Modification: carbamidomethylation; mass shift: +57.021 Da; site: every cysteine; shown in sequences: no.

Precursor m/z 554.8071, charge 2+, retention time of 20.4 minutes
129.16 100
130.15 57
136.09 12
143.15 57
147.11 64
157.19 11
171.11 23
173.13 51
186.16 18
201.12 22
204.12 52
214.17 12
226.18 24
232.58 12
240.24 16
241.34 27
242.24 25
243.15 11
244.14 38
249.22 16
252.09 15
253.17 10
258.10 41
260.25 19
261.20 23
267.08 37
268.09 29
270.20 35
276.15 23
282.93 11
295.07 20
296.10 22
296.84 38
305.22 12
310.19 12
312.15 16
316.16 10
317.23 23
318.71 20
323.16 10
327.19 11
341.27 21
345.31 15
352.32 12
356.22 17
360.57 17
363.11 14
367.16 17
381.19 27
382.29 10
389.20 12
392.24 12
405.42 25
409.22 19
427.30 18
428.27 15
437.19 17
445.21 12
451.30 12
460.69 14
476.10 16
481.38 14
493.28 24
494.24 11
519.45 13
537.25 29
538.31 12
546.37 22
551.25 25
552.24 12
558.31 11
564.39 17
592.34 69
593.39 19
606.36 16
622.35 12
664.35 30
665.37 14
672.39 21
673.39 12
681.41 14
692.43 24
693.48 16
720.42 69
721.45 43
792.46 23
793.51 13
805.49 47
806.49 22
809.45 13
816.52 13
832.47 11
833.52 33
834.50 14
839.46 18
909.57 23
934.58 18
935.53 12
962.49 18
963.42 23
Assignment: AVEHNIQIGK
ID confidence: 99%
Mods: none
Calculated mass: 1107.6037 Da
Explained intensity: 25%
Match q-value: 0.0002
Protein's organism: Homo sapiens
Measured neutral mass: 1107.600 Da
Residues whose order the peaks leave open: A1-V2
Annotated peaks: {"y_1-H2O": 129.16, "a_2": 143.15, "y_1": 147.11, "b_2": 171.11, "y_2-H2O": 186.16, "y_2": 204.12, "y_3": 317.23, "a_4": 409.22, "y_4-H2O": 427.30, "b_4": 437.19, "y_4": 445.21, "b_5": 551.25, "y_5": 558.31, "b_6": 664.35, "b_6 13C": 665.37, "y_6": 672.39, "y_6 13C": 673.39, "b_7 or y_7-NH3": 792.46, "y_7": 809.45, "b_9": 962.49}

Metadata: Material from Homo sapiens was analysed. Recorded for this sample: run type: fraction series; strain: HCCLM3; material: cultured cells; health: hepatocellular carcinoma; medium: DMEM with 10% fetal bovine serum; extract: whole-cell lysate tryptic peptides, high-pH reversed-phase fractionated; fraction: 3. Protease: trypsin. Acquired on Q Exactive HF with HCD. Fragments were measured at unit resolution, so match them within 0.5 m/z.